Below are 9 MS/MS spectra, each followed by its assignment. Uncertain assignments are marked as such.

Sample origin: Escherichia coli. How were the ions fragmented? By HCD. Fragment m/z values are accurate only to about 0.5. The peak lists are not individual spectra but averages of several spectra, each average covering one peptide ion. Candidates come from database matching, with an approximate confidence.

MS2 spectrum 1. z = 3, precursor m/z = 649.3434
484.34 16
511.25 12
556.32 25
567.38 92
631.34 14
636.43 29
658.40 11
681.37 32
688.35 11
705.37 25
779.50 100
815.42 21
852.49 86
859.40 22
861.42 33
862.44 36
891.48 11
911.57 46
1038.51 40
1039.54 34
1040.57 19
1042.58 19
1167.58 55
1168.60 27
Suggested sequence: KL[Label:13C(6)]TTDASEWEVLL[Label:13C(6)]DGEK
Confidence: high
Order not fixed by the main ion series: K1-A6, S7-E8, V11-L12, L13-K17
Marked peaks:
567.38 y5+
779.50 y7+
636.43 b6+
852.49 b8+
1038.51 b9+
1167.58 b10+
705.37 b7-H2O+
681.37 b12-H2O++
511.25 b9-NH3++ or b9-H2O++
891.48 b16-H2O++ or y8-NH3+
1168.60 b10+ 13C

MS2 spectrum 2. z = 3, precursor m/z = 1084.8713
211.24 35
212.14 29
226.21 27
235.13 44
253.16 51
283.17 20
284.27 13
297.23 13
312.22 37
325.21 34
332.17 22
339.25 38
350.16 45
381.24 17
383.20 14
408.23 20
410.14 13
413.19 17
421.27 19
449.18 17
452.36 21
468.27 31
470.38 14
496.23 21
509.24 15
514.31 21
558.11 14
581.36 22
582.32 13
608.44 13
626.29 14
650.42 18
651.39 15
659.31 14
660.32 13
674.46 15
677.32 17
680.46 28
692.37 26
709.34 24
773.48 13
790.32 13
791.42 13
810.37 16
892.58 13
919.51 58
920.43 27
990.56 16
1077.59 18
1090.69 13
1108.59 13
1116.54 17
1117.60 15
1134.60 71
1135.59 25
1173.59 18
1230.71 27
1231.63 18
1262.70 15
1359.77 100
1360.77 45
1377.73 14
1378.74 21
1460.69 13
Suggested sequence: FSDVPNLTSLC[Carbamidomethyl]YNAPLTPQGSAPLQLSQPH
Confidence: very high
Order not fixed by the main ion series: F1-S2, P5-L7, T8-L16, P23-L24, P29-H30
Marked peaks:
253.16 y2+
381.24 y3+
468.27 y4+
581.36 y5+
709.34 y6+
919.51 y8+
990.56 y9+
1077.59 y10+
1134.60 y11+
1262.70 y12+
1359.77 y13+
680.46 y13++
1460.69 y14+
235.13 b2+
350.16 b3+
449.18 b4+
773.48 b7+
692.37 y6-NH3+
332.17 b3-H2O+
421.27 a4+
920.43 y8+ 13C
1135.59 y11+ 13C
1360.77 y13+ 13C

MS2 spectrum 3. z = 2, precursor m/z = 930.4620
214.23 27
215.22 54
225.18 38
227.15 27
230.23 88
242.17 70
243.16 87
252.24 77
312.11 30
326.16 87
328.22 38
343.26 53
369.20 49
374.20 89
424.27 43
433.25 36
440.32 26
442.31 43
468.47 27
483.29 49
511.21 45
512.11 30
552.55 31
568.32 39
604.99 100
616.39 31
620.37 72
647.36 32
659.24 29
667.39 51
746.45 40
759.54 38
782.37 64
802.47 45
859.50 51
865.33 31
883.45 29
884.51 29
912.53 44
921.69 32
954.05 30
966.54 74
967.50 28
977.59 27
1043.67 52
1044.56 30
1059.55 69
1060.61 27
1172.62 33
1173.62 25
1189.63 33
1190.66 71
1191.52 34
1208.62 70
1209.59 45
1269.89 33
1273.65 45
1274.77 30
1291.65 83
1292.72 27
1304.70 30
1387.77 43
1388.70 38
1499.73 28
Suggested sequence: QLTPETMEAIVEQSQR
Confidence: very high
Order not fixed by the main ion series: Q1-L2, E8-A9, E12-R16
Marked peaks:
647.36 y5+
746.45 y6+
859.50 y7+
1059.55 y9+
1190.66 y10+
1291.65 y11+
759.54 y13++
242.17 b2+
343.26 b3+
440.32 b4+
1499.73 y13-H2O+
225.18 b2-NH3+
326.16 b3-NH3+
214.23 a2+
921.69 parent-H2O++
1060.61 y9+ 13C
1191.52 y10+ 13C
1292.72 y11+ 13C

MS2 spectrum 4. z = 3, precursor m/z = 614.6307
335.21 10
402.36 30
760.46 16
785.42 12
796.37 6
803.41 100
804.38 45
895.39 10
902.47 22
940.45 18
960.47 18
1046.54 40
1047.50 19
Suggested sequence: QSHAISTASGVGEHFADK
Confidence: low
Marked peaks:
803.41 y7+
402.36 y7++
902.47 y8+
1046.54 y10+
796.37 b8+
940.45 b10+
785.42 y7-H2O+
335.21 b3-H2O+
804.38 y7+ 13C
1047.50 y10+ 13C

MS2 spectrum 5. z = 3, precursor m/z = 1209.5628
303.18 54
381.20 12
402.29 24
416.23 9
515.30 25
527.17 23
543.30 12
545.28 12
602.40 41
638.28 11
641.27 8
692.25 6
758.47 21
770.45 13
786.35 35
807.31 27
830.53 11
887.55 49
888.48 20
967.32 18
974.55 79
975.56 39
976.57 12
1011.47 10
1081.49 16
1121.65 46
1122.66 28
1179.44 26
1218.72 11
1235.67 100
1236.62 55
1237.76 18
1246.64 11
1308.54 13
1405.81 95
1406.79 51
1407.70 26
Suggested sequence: ANETEQLPAEC[Carbamidomethyl]YGEC[Carbamidomethyl]IVEQGINFSGEVSLVGAR
Confidence: high
Order not fixed by the main ion series: A1-T4, Q6-L7, P8-Q19, G20-I21, E26-V27, G31-R33
Marked peaks:
303.18 y3+
402.29 y4+
515.30 y5+
602.40 y6+
830.53 y8+
887.55 y9+
974.55 y10+
1121.65 y11+
1235.67 y12+
1405.81 y14+
416.23 b4+
545.28 b5+
786.35 b7+
1218.72 y12-NH3+
527.17 b5-H2O+
758.47 a7+ or y15-H2O++
888.48 y9+ 13C
975.56 y10+ 13C
1122.66 y11+ 13C
1236.62 y12+ 13C
1406.79 y14+ 13C

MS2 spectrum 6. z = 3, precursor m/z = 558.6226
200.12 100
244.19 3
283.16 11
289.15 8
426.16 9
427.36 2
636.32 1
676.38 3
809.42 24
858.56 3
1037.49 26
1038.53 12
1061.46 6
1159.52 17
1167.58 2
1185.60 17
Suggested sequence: NIVYFDLDKYDIR
Confidence: high
Order not fixed by the main ion series: N1-F5, D6-L7, D8-R13
Marked peaks:
809.42 y6+
1037.49 y8+
676.38 y5-H2O+
1167.58 y9-NH3+
200.12 a2+
1038.53 y8+ 13C

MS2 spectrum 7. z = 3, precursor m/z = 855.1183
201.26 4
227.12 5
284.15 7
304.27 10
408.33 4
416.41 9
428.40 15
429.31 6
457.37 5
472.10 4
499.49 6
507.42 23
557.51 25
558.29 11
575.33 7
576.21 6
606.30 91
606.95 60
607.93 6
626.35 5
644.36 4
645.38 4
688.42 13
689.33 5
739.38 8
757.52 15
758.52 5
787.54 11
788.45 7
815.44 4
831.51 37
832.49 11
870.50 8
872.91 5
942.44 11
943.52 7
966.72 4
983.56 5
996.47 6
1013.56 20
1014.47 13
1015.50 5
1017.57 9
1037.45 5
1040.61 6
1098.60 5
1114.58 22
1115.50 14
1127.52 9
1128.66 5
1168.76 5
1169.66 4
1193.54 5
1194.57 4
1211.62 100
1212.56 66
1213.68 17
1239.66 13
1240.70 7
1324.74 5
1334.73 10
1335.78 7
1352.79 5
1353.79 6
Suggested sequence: ILPPGSFASIGQALPPGEPLSTEER
Confidence: high
Order not fixed by the main ion series: P3-S9, G17-E18, P19-E23, E24-R25
Marked peaks:
304.27 y2+
831.51 y7+
416.41 y7++
1017.57 y9+
1114.58 y10+
1211.62 y11+
606.30 y11++
1324.74 y12+
227.12 b2+
870.50 b9+
983.56 b10+
1040.61 b11+
1168.76 b12+
1239.66 b13+
1352.79 b14+
942.44 y8-H2O+
1193.54 y11-H2O+
1334.73 b14-H2O+
832.49 y7+ 13C
1115.50 y10+ 13C
1169.66 b12+ 13C
1212.56 y11+ 13C
1240.70 b13+ 13C

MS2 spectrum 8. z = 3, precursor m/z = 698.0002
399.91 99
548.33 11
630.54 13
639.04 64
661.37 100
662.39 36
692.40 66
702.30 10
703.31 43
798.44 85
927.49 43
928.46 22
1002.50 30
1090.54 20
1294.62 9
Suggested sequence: Q[Gln->pyro-Glu]L[Label:13C(6)]DNKDIADYEHNQLMR
Confidence: high
Order not fixed by the main ion series: Q1-D6, A8-D9, N13-R17
Marked peaks:
661.37 y5+
798.44 y6+
399.91 y6++
927.49 y7+
1090.54 y8+
639.04 y10++
703.31 b6+
1002.50 b9+
1294.62 b11+
630.54 y10-NH3++
692.40 parent-H2O+++
662.39 y5+ 13C
928.46 y7+ 13C

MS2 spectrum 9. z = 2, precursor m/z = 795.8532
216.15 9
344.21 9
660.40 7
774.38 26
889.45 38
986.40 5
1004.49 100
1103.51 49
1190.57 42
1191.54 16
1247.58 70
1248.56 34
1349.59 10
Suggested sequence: AGNTGSVDDNDEIQR
Confidence: very high
Order not fixed by the main ion series: A1-T4, D11-R15
Marked peaks:
660.40 y5+
774.38 y6+
889.45 y7+
1004.49 y8+
1103.51 y9+
1190.57 y10+
1247.58 y11+
344.21 b4+
986.40 y8-H2O+
1191.54 y10+ 13C
1248.56 y11+ 13C